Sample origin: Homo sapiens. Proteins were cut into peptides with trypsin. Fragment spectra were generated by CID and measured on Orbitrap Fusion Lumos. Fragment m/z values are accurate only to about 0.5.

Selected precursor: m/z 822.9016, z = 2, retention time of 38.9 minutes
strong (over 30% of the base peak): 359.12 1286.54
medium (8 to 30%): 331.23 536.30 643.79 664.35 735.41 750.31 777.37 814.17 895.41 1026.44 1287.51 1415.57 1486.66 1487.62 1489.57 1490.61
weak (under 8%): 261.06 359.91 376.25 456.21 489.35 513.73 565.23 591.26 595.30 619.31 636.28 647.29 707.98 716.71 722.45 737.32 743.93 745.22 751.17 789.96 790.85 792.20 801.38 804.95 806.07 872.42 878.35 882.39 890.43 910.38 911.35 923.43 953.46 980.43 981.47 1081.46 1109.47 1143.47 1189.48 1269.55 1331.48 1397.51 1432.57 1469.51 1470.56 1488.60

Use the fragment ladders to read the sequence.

Taking the precursor at m/z 822.9016 with its charge of 2+, we get a neutral mass of 1643.789 Da.

y ladder (C-terminus first), start = water + proton (19.018):
y1 376.25: +357.23 = K(+229.16)
y2 536.30: +160.05 = C(+57.02)
y3 664.35: +128.05 = Q
y4 735.41: +71.06 = A
y5 895.41: +160.00 = C(+57.02)
y6 1026.44: +131.03 = M
y7 1189.48: +163.04 = Y
y8 1286.54: +97.06 = P
Mass difference, last y ion to MH+: 358.26 = E with the terminal +229.16

b series read N-terminus first; origin at a proton (1.007):
b1 359.12: +358.11 = E with the terminal +229.16
b2 456.21: +97.09 = P
b3 619.31: +163.10 = Y
b4 750.31: +131.00 = M
b5 910.38: +160.07 = C(+57.02)
b7 1109.47: +199.09 = a gap that may be A + Q (this step gives no order)
Subtract the last b ion from the whole peptide (MH+, less water): 517.32 = a gap that may be C(+57.02) + K(+229.16) (this step gives no order)

With a calculated mass of 1643.788 Da, [+229.1629]-EPYMC[+57.0215]AQC[+57.0215]K[+229.1629] is the matched peptide.

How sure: near certain
Interpreted peaks:
1286.54 → y8
359.12 → b1
643.79 → y8++
895.41 → y5
1026.44 → y6
536.30 → y2
331.23 → a1
1287.51 → y8 13C
735.41 → y4
814.17 → p-H2O++
664.35 → y3
750.31 → b4
619.31 → b3
1109.47 → b7
376.25 → y1
910.38 → b5
1189.48 → y7
591.26 → a3
722.45 → a4
751.17 → b4 13C
647.29 → y3-NH3
878.35 → y5-NH3
456.21 → b2
911.35 → b5 13C